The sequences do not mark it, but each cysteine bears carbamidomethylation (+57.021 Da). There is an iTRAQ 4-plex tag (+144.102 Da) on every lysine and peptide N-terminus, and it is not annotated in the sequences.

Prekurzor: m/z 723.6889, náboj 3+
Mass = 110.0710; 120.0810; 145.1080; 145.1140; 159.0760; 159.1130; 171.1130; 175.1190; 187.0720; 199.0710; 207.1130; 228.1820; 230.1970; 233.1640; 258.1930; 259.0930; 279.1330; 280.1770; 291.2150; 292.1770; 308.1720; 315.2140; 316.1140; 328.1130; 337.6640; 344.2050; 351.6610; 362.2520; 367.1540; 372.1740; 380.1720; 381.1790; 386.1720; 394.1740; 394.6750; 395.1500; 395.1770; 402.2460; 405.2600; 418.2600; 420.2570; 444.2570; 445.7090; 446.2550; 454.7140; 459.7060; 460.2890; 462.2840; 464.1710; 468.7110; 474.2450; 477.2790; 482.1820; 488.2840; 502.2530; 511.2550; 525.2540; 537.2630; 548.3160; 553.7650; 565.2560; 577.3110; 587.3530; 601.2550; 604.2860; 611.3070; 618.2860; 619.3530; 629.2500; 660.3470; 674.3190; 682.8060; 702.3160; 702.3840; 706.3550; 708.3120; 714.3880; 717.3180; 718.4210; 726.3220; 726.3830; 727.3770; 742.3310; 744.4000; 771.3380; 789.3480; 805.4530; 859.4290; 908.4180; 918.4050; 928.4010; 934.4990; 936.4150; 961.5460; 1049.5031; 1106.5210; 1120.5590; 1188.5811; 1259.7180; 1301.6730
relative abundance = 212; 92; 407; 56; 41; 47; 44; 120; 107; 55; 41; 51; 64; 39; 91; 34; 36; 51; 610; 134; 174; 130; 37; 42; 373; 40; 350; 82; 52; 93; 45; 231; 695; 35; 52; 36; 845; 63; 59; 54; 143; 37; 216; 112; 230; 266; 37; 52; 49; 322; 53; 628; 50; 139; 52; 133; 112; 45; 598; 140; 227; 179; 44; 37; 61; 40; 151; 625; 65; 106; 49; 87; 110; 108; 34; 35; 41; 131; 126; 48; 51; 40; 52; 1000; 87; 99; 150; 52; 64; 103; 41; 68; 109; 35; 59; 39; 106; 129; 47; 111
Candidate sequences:
- YPCHSFIGEESVAAGEK - 99%
Modified residues: only the fixed ones
Elemental formula: C90[13C]6H145N23[15N]2O30S
Monoisotopic mass: 2168.0452 Da
Precursor error: -0.1 ppm
Intensity explained: 62%
Cleavages seen: 15 of 16
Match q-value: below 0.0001
Protein match: Inositol monophosphatase 1 (Impa1, O55023)
Position in protein: 62-78
Species: Mus musculus
Neutral mass: 2168.045 Da
Residues the ladder does not order: P2-C3
Annotation:
m/z 395.1770: b5^2
m/z 386.1720: b5-H2O^2
m/z 477.2790: y3
m/z 619.3530: y5
m/z 291.2150: y1
m/z 548.3160: y4
m/z 145.1080: cleaved tag
m/z 351.6610: b4^2
m/z 468.7110: b6^2
m/z 459.7060: b6-H2O^2
m/z 565.2560: b3
m/z 110.0710: H immonium
m/z 308.1720: b1
m/z 618.2860: b9^2
m/z 805.4530: y7
m/z 420.2570: y2
m/z 553.7650: b8^2
m/z 717.3180: b11-H2O^2
m/z 718.4210: y6
m/z 525.2540: b7^2
m/z 702.3160: b4
m/z 936.4150: b6
m/z 187.0720: internal GE
m/z 1120.5590: y10
m/z 918.4050: b6-H2O
m/z 789.3480: b5
m/z 120.0810: F immonium
m/z 682.8060: b10^2
m/z 771.3380: b5-H2O
m/z 934.4990: y8
m/z 629.2500: internal PCHSF
m/z 908.4180: a6
m/z 402.2460: y2-H2O
m/z 1049.5031: b7
m/z 742.3310: internal PCHSFI
m/z 280.1770: a1
m/z 482.1820: internal PCHS
m/z 674.3190: a4
m/z 726.3220: b11^2
m/z 537.2630: a3
m/z 171.1130: internal IG
m/z 159.0760: internal GE-CO
m/z 1106.5210: b8
m/z 316.1140: internal GEE
m/z 395.1500: internal PCH
m/z 259.0930: internal EE

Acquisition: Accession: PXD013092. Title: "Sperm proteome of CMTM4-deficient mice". Organism of origin: Mus musculus. Experimental condition: material: sperm; itraq mix: Cmtm4 knockout and wild type. The sample was digested using trypsin. Data acquired on Q Exactive.